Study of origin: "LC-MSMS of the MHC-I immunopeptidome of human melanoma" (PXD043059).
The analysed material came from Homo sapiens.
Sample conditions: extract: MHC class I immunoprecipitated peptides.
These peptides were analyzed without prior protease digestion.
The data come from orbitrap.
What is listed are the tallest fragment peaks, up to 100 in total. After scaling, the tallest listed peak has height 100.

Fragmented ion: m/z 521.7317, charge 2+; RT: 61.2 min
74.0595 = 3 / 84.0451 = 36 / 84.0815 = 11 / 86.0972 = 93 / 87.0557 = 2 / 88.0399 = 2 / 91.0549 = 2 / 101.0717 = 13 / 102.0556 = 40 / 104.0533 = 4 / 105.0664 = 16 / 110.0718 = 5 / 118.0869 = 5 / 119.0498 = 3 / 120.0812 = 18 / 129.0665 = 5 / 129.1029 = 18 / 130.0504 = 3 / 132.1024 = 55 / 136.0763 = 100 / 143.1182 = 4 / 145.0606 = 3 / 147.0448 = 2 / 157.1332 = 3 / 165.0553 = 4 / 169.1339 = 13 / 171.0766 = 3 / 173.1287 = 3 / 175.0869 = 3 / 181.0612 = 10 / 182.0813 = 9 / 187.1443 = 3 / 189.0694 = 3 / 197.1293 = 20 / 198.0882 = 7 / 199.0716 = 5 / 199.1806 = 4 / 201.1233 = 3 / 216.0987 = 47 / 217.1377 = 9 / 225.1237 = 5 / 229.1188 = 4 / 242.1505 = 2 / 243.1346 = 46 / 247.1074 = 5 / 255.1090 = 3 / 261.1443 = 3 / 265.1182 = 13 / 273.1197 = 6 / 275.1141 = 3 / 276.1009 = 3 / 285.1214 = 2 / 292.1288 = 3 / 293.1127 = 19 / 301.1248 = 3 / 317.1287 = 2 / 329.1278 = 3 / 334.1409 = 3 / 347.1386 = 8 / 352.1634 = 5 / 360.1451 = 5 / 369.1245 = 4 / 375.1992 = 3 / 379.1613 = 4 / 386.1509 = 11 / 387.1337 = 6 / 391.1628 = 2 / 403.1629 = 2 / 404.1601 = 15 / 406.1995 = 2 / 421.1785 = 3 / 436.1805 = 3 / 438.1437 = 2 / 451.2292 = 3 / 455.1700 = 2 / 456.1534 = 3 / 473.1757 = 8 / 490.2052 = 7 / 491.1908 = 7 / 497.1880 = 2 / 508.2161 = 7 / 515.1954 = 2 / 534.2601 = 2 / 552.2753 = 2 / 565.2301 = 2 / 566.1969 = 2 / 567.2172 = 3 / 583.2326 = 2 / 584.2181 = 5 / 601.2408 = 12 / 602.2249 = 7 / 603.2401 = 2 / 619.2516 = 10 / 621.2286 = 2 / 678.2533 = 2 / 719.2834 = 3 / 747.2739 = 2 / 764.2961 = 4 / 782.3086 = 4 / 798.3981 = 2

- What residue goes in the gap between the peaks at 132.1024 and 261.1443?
  Observed difference: 129.0419. Matching residue: glutamate (E). Residue mass: 129.0426.

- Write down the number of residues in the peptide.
  A total of 9 residues.

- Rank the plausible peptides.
  SQMGSQYEL
Posterior probability: 0.99
Next best: none

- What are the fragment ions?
  136.0763  Imm-Y
86.0972  Imm-L/I
132.1024  y1
216.0987  b2
243.1346  y2-H2O
102.0556  Imm-E
84.0451  Imm-E-H2O
293.1127  YE internal
404.1601  b4
101.0717  Imm-Q
265.1182  YE-CO internal
601.2408  b6-H2O
386.1509  b4-H2O
619.2516  b6
347.1386  b3
473.1757  b5-H2O
198.0882  b2-H2O
491.1908  b5
602.2249  b6-NH3
387.1337  b4-NH3
273.1197  GSQ internal
199.0716  b2-NH3
104.0533  Imm-M
782.3086  b7
764.2961  b7-H2O
379.1613  SQY internal
255.1090  GSQ-H2O internal
276.1009  MGS internal
189.0694  MG internal
436.1805  GSQY internal
145.0606  GS internal
329.1278  b3-H2O
292.1288  QY internal
261.1443  y2
317.1287  QMG internal
406.1995  y3-H2O
552.2753  y4
534.2601  y4-H2O

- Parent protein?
  Iroquois-class homeodomain protein IRX-1 (IRX1, P78414), residues 90 to 98.

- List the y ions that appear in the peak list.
  y1, y2 and y4.

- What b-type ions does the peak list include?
  b2, b3, b4, b5, b6 and b7.

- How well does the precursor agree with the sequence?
  The calculated m/z equals 521.7291; accordingly, the error equals +4.9 ppm.